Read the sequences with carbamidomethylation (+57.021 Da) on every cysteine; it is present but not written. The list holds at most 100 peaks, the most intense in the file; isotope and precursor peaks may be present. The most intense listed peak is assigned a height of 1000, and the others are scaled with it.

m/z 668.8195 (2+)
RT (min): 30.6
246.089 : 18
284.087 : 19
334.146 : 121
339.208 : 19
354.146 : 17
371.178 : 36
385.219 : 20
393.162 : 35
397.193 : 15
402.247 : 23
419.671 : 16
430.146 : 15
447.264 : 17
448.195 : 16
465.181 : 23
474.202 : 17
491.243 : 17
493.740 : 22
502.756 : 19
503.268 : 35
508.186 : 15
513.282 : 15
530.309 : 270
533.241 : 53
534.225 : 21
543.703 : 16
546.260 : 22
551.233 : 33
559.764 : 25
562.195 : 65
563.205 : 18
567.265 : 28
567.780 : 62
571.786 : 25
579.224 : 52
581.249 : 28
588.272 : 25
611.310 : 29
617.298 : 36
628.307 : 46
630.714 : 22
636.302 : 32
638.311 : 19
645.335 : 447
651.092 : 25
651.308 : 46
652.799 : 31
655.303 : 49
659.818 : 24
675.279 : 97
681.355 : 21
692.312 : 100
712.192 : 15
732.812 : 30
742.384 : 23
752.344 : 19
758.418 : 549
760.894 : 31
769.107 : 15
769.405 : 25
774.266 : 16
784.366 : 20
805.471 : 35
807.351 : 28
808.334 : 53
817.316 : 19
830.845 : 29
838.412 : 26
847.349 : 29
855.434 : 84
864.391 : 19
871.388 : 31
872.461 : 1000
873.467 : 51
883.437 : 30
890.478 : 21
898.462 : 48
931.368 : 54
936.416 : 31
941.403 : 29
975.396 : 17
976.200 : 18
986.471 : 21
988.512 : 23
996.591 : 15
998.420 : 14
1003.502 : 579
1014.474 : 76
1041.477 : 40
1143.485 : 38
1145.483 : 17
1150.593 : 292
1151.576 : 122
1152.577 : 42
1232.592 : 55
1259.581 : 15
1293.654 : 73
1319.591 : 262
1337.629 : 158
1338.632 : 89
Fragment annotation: 334.146 b3, 385.219 y3-NH3, 393.162 FMN internal, 402.247 y3, 465.181 b4, 474.202 MNLD internal, 493.740 y8-NH3^2+, 513.282 y4-NH3, 530.309 y4, 551.233 a5, 562.195 b5-NH3, 579.224 b5, 611.310 y10^2+, 628.307 y5-NH3, 645.335 y5, 659.818 precursor-H2O^2+, 675.279 b6-NH3, 692.312 b6, 758.418 y6, 855.434 y7-NH3, 872.461 y7, 873.467 y7 isotope, 986.471 y8-NH3, 1003.502 y8, 1145.483 b10-NH3
Candidate peptides:
1. DAFMNLDQNIR	99%
Modifications: none
Elemental formula: C56H89N17O19S
Monoisotopic mass: 1335.6241 Da
Intensity explained: 56%
Bonds covered: 7 of 10
Stretches of unproven order: A2-F3, N9-R11

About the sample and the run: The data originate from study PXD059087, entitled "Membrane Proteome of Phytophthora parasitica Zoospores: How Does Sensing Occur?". The biological source of the sample is Phytophthora nicotianae. Sample conditions: material: zoospore flagella membrane fraction; time: zoospore stage; medium: V8 liquid medium, then 2% water agar for 7 days, zoospores released in water; extract: membrane-enriched (Mem-PER), SDS-PAGE gel band in-gel tryptic digest. Proteolytic enzyme: trypsin. The measurements were made on timsTOF Pro.